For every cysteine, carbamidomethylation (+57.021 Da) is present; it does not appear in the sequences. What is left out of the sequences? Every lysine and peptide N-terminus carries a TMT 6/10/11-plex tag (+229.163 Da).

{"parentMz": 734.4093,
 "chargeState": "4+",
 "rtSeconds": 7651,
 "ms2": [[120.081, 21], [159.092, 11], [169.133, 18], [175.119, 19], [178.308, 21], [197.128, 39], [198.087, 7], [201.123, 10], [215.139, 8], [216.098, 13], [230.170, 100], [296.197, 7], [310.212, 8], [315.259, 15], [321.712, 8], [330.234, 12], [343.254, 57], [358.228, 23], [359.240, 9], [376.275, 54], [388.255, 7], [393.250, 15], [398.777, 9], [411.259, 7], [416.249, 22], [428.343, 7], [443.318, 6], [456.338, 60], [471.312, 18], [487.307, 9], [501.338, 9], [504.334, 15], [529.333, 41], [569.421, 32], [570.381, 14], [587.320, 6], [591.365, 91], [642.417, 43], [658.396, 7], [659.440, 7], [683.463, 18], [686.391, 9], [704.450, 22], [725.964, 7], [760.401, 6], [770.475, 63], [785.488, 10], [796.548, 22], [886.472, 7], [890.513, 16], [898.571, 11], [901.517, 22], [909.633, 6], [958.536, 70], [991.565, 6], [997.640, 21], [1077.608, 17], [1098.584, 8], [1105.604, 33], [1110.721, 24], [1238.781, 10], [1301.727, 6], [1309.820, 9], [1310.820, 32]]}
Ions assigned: y1 +K (376.275); y2 +Q (504.334); y3 +S (591.365); y4 +I (704.450); y6 +GE (890.513); y7 +T (991.565); b1 +W (416.249); b2 +I (529.333); b3 +L (642.417); b4 +Q (770.475); b5 +M (901.517); b6 +G (958.536); b7 +F (1105.604); b9 +PV (1301.727); y2-NH3 (487.307); a1 (388.255); a2 (501.338); a7 (1077.608); internal PV-CO (169.133); internal PV (197.128); internal NT-H2O (198.087); internal TV (201.123); internal IT (215.139); internal NT (216.098); internal PVI (310.212); internal PVIT (411.259); immonium F (120.081); immonium W (159.092); whole tag (230.170)
First choice: WILQMGFPVITVNTNTGEISQK [very high, 99%]
Theoretical neutral mass: 2933.6090 Da | Precursor error: -0.3 ppm | Matched intensity: 59% | Bonds covered: 14 of 21 | Protein match: Aminopeptidase N (Anpep, P97449) | Taxon: Mus musculus | Residues whose order the peaks leave open: P8-V9, I10-N15, G17-E18

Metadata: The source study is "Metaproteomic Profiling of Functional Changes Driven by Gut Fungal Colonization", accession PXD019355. Derived from Mus musculus. Proteins were proteolysed with trypsin. Fragmentation was carried out by HCD, with Orbitrap Fusion Lumos as the instrument.